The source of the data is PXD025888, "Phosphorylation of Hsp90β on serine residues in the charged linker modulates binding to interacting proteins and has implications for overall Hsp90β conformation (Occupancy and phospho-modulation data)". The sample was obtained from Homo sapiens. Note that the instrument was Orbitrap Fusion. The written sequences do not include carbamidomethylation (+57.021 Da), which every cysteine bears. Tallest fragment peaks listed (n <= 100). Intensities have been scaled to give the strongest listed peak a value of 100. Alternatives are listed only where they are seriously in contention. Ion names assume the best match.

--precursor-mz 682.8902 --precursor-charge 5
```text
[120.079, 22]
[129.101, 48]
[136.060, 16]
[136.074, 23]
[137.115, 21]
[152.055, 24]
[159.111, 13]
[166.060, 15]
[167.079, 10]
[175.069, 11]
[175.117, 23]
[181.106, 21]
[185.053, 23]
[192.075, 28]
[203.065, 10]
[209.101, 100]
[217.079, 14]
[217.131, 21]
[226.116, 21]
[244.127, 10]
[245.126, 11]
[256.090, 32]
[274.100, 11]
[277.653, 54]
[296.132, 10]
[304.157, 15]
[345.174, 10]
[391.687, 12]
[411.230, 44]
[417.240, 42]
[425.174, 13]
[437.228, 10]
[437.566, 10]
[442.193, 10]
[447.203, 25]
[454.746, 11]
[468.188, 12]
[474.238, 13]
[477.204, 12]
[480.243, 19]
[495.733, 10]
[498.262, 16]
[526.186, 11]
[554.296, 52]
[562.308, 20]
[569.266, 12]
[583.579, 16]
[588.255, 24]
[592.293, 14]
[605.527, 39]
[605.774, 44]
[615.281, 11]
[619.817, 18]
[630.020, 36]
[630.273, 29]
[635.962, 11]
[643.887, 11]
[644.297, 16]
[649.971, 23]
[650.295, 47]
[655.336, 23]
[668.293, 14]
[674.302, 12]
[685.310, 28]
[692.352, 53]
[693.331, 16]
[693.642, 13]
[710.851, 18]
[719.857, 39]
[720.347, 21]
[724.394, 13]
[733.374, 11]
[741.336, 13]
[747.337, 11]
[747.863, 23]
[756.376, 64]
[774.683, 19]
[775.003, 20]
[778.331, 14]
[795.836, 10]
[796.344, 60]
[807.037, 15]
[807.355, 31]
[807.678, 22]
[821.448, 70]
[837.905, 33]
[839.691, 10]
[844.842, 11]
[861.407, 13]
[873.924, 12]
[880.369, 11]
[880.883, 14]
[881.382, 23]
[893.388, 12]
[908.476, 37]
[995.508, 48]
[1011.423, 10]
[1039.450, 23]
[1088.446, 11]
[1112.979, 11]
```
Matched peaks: 175.117 (y_1 +R) | 304.157 (y_2 +E) | 417.240 (y_3 +L) | 554.296 (y_4 +H) | 277.653 (y_4²⁺) | 724.394 (y_6 +GI) | 821.448 (y_7 +P) | 411.230 (y_7²⁺) | 908.476 (y_8 +S) | 454.746 (y_8²⁺) | 995.508 (y_9 +S) | 498.262 (y_9²⁺) | 562.308 (y_10²⁺ +K) | 619.817 (y_11²⁺ +D) | 655.336 (y_12²⁺ +A) | 437.228 (y_12³⁺) | 719.857 (y_13²⁺ +E) | 480.243 (y_13³⁺) | 209.101 (b_2 +AH) | 296.132 (b_3 +S) | 425.174 (b_4 +E) | 668.293 (b_6 +KD) | 796.344 (b_7 +Q) | 893.388 (b_8 +P) | 447.203 (b_8²⁺) | 495.733 (b_9²⁺ +P) | 569.266 (b_10²⁺ +F) | 710.851 (y_13-H2O²⁺) | 861.407 (y_16-H3PO4²⁺) | 1088.446 (y_20-H3PO4²⁺) | 778.331 (b_7-H2O) | 181.106 (a_2) | 175.069 (internal SS) | 217.079 (internal SE) | 217.131 (internal PF-CO) | 226.116 (internal QP) | 244.127 (internal KD) | 245.126 (internal PF) | 345.174 (internal SEK) | 120.079 (F immonium) | 437.566 (y_12³⁺ 13C) | 720.347 (y_13²⁺ 13C)
Proposed peptide: AHSEKDQPPFGDS[Phospho]DDS[Phospho]VEADKSSPGIHLER (prob. 0.99)
Modified residues: phosphorylation on S13 and phosphorylation on S16
Molecular formula: C136H210N40O59P2
Explained intensity: 47%
Bonds covered: 20 of 29
Organism: Homo sapiens
Observed mass: 3409.415 Da